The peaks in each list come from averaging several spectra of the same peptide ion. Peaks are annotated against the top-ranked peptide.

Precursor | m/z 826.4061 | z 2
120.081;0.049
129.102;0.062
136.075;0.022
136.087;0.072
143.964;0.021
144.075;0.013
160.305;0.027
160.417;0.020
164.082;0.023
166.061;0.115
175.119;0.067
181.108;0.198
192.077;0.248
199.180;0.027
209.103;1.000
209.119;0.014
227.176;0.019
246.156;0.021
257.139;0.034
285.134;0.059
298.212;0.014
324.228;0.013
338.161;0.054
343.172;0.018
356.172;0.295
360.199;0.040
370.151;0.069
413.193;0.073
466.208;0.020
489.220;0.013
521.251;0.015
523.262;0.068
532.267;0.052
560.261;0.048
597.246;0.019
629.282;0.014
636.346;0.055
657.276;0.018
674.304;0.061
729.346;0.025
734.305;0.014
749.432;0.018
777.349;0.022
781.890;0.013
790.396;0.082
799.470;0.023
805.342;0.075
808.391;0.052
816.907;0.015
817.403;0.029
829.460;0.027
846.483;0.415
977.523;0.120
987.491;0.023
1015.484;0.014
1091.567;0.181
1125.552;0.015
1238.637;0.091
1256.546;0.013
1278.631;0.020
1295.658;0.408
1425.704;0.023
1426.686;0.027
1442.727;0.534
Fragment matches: 120.081 = F immonium, 136.075 = Y immonium, 175.119 = y1, 181.108 = a2, 199.180 = IL-CO internal, 209.103 = b2, 227.176 = IL internal, 246.156 = y2, 257.139 = HF-CO internal, 285.134 = HF internal, 324.228 = PIL internal, 338.161 = b3-H2O, 343.172 = y3-NH3, 356.172 = b3, 360.199 = y3, 413.193 = b4, 489.220 = HFGF internal, 523.262 = y4, 532.267 = a5, 560.261 = b5, 636.346 = y5, 657.276 = b6-H2O, 749.432 = y6, 817.403 = precursor-H2O++, 829.460 = y7-NH3, 846.483 = y7, 977.523 = y8, 1426.686 = y12-NH3
Match: AHFGFN(deam)MPILYNAR (99%)
Explained intensity: 54%
Bond coverage: 12 of 13
Protein's organism: Escherichia coli

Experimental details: Sample origin: Escherichia coli. Which fragmentation method? HCD.